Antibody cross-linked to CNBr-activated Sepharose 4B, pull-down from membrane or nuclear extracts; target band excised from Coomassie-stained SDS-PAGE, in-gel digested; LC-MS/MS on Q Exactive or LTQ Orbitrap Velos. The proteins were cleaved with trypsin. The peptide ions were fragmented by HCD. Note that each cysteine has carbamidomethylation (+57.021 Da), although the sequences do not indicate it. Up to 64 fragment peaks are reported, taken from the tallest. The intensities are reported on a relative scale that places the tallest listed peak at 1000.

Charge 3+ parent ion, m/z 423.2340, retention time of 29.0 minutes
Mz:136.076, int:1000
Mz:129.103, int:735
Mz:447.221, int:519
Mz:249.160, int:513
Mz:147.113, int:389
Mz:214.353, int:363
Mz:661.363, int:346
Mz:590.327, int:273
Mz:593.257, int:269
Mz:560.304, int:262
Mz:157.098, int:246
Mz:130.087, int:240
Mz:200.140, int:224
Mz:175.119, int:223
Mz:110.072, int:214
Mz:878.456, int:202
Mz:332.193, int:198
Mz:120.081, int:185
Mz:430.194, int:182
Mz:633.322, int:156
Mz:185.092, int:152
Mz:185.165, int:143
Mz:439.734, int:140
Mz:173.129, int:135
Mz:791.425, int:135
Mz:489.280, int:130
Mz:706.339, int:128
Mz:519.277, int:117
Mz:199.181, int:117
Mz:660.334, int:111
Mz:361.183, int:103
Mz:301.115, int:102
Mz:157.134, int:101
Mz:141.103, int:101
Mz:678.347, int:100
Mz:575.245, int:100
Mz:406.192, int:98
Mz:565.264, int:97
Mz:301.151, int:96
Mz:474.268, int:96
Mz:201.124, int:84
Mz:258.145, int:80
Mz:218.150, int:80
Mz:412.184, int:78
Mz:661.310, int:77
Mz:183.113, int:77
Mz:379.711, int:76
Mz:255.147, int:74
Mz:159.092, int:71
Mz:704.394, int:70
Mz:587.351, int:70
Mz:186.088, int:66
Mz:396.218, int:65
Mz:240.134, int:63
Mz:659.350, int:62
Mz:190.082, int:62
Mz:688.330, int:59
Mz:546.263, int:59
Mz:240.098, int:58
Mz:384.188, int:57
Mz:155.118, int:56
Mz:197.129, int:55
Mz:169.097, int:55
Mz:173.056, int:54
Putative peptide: YILSSGKDSVAK 99%
Modifications: none | Precursor error: -1.4 ppm | Intensity explained: 40% | Bonds covered: 6 of 11 | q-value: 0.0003 | Taxon: Homo sapiens | Observed mass: 1266.680 Da | Order not shown by the fragments: Y1-L3, G6-K7, D8-V10
Fragment ions: 129.103: y_1-H2O, 130.087: y_1-NH3, 136.076: Y immonium, 147.113: y_1, 200.140: y_2-H2O, 201.124: y_2-NH3, 218.150: y_2, 240.134: internal SVA-H2O, 249.160: a_2, 258.145: internal SVA, 301.151: internal GKD, 396.218: y_8^2, 439.734: y_9^2, 519.277: y_5, 704.394: y_7, 791.425: y_8, 878.456: y_9